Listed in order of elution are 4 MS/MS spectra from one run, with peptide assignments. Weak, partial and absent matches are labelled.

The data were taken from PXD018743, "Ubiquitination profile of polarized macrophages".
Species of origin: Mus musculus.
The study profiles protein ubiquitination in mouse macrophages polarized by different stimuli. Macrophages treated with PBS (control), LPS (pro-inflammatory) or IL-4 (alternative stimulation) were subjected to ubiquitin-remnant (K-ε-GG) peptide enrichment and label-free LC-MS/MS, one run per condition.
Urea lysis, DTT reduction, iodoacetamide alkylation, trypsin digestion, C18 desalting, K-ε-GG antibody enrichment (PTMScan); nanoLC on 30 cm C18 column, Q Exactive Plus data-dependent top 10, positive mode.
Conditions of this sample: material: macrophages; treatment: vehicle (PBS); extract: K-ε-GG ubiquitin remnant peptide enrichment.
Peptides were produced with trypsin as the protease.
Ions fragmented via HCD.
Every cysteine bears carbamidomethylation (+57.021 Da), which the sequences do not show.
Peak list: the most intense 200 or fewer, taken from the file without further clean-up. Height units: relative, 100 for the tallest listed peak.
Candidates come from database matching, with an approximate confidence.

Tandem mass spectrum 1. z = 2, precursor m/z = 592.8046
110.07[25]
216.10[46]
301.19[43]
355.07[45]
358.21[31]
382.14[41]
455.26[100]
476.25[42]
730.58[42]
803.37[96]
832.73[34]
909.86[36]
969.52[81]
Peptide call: NTTGK(+114.04)NPGPGK
Probability: 90%
Runners-up: none close
Modifications: a diglycine remnant of ubiquitin on K5; Precursor mass error: +0.1 ppm; Bonds covered: 4 of 10
Identified fragments: 216.10 b2, 301.19 y3, 358.21 y4, 455.26 y5, 476.25 y9-H2O++, 969.52 y9

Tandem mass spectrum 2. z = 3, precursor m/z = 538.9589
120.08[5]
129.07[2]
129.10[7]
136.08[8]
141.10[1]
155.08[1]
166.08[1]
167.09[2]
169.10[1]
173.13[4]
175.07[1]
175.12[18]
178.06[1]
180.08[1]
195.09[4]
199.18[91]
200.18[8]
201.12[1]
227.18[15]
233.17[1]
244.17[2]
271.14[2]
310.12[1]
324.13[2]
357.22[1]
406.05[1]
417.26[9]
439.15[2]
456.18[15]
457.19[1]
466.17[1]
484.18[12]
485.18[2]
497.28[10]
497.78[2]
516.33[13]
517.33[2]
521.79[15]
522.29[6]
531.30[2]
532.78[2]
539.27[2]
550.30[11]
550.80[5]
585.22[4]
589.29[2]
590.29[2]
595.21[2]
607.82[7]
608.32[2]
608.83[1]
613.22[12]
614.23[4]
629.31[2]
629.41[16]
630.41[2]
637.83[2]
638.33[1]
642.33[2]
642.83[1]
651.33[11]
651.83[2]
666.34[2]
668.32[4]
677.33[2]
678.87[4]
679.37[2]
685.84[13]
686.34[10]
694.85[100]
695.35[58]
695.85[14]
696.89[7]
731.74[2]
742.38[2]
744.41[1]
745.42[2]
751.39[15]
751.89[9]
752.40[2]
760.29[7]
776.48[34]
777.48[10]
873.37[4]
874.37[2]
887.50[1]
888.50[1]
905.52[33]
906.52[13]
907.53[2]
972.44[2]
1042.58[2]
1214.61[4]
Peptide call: LISSDGHEFIVK(+114.04)R
Probability: 99%
Runners-up: none close
Modifications: a diglycine remnant of ubiquitin on K12; Precursor mass error: +1.4 ppm; Bonds covered: 12 of 12
Identified fragments: 120.08 imm(F), 167.09 internal-GH-CO, 173.13 internal-IS-CO, 175.07 internal-SS, 175.12 y1, 195.09 internal-GH, 199.18 a2, 200.18 a2 isotope, 201.12 internal-IS, 227.18 b2, 310.12 internal-DGH, 324.13 internal-GHE, 417.26 y2, 439.15 internal-DGHE, 516.33 y3, 517.33 y3 isotope, 521.79 y7++, 522.29 y7++ isotope, 550.30 y8++, 550.80 y8++ isotope, 607.82 y9++, 608.32 y9++ isotope, 608.83 y9++ 2nd isotope, 629.41 y4, 630.41 y4 isotope, 642.33 y10-H2O++, 642.83 y10-H2O++ isotope, 651.33 y10++, 651.83 y10++ isotope, 685.84 y11-H2O++, 686.34 y11-H2O++ isotope, 694.85 y11++, 695.35 y11++ isotope, 695.85 y11++ 2nd isotope, 742.38 y12-H2O++, 751.39 y12++, 751.89 y12++ isotope, 752.40 y12++ 2nd isotope, 776.48 y5, 777.48 y5 isotope, 887.50 y6-H2O, 888.50 y6-H2O isotope, 905.52 y6, 906.52 y6 isotope, 907.53 y6 2nd isotope, 1042.58 y7

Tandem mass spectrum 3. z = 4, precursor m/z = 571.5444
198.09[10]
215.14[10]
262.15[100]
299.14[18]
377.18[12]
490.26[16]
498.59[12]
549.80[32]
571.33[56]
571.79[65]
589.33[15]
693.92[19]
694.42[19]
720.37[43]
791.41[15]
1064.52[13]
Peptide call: K(+114.04)ESGHSLKSSLSHAMVIDSR
Probability: 50%
Runners-up: KESGHSLK(+114.04)SSLSHAMVIDSR (40%)
Identified fragments (best match): 262.15 y2, 377.18 y3, 490.26 y4, 589.33 y5, 720.37 y6, 791.41 y7

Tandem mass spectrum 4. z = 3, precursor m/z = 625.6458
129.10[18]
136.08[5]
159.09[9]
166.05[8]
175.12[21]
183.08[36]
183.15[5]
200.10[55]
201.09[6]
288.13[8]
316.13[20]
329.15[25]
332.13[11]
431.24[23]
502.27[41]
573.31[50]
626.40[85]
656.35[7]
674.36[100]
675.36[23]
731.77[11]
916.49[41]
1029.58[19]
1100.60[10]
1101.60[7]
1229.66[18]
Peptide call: AQEWMEALK(+114.04)TAANAAR
Probability: 99%
Runners-up: none close
Modifications: a diglycine remnant of ubiquitin on K9; Precursor mass error: +2.7 ppm; Bonds covered: 11 of 15
Identified fragments: 159.09 imm(W), 175.12 y1, 183.08 b2-NH3, 200.10 b2, 201.09 internal-EA, 288.13 internal-EW-CO, 316.13 internal-EW, 329.15 b3, 332.13 internal-MEA, 431.24 y4, 502.27 y5, 573.31 y6, 656.35 y7-H2O, 674.36 y7, 675.36 y7 isotope, 916.49 y8, 1029.58 y9, 1100.60 y10, 1101.60 y10 isotope, 1229.66 y11